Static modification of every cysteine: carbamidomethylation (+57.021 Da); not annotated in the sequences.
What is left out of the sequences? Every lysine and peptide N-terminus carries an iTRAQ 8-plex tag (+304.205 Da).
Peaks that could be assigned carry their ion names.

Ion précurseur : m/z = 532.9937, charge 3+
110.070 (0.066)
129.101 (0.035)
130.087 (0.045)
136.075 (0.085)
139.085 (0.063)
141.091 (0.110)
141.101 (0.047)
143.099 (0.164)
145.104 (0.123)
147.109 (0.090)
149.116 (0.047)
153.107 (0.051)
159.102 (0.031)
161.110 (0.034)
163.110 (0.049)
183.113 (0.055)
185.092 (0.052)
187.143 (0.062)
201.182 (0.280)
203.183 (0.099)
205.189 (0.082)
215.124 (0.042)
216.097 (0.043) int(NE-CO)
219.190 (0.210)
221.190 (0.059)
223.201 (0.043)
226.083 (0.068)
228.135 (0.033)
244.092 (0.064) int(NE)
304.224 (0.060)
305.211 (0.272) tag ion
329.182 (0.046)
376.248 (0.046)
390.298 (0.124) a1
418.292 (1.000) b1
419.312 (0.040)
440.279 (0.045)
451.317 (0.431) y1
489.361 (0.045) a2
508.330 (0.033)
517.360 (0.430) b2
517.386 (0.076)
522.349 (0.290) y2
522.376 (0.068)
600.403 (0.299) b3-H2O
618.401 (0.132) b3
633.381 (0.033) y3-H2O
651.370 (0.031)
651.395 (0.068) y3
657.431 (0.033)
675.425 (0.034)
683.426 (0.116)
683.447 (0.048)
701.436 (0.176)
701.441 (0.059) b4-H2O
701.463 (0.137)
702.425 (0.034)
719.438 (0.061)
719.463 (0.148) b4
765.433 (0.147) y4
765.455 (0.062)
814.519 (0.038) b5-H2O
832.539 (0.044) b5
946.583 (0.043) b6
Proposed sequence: IVTTLNEAK 0.99
PTMs: only the fixed ones
Molecular formula: C57[13C]14H125N17[15N]2O21
Precursor error: -7.2 ppm
Intensity explained: 53%
Backbone bonds with an ion: 8 of 8
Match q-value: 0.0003
Precursor neutral mass: 1595.959 Da
Order not fixed by the main ion series: none

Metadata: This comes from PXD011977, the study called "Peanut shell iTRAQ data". Derived from Arachis hypogaea. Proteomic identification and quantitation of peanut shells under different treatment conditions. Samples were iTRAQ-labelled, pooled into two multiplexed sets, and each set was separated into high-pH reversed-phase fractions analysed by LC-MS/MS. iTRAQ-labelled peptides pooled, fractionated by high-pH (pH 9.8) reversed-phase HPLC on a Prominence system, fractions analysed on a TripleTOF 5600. Experimental condition: run type: fraction series; material: shell; extract: high-pH reversed-phase peptide fraction; itraq channels: mixed treatment conditions. Cleaved with trypsin. Which instrument? TripleTOF 5600.